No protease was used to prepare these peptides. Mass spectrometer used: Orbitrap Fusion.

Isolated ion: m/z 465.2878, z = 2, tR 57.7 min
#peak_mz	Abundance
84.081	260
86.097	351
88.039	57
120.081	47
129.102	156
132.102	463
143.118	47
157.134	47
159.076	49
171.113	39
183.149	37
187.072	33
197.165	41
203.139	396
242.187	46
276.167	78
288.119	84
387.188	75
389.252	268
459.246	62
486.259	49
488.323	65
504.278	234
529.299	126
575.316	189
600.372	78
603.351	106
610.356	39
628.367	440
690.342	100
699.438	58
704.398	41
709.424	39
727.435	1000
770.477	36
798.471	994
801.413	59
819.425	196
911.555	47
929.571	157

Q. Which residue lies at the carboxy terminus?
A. L/I = leucine or isoleucine.

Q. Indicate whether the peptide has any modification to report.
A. No reportable modification.

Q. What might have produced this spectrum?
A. KLTGEVVAL (prob. 0.99)

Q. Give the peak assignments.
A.
* 84.081 = imm. K-NH3
* 86.097 = imm. L/I
* 132.102 = y1
* 143.118 = int VA-CO
* 159.076 = int TG
* 171.113 = int VA
* 187.072 = int GE
* 203.139 = y2
* 242.187 = b2
* 288.119 = int TGE
* 387.188 = int TGEV
* 529.299 = b5
* 600.372 = a6
* 610.356 = b6-H2O
* 628.367 = b6
* 699.438 = a7
* 709.424 = b7-H2O
* 727.435 = b7
* 770.477 = a8
* 798.471 = b8
* 929.571 = precursor
Another precursor seems to contribute: KLFVDTDADTRL (3+), giving b3 389.252, b4 488.323, y4 504.278, y5 575.316, b5 603.351, y6 690.342, b6 704.398, b7 819.425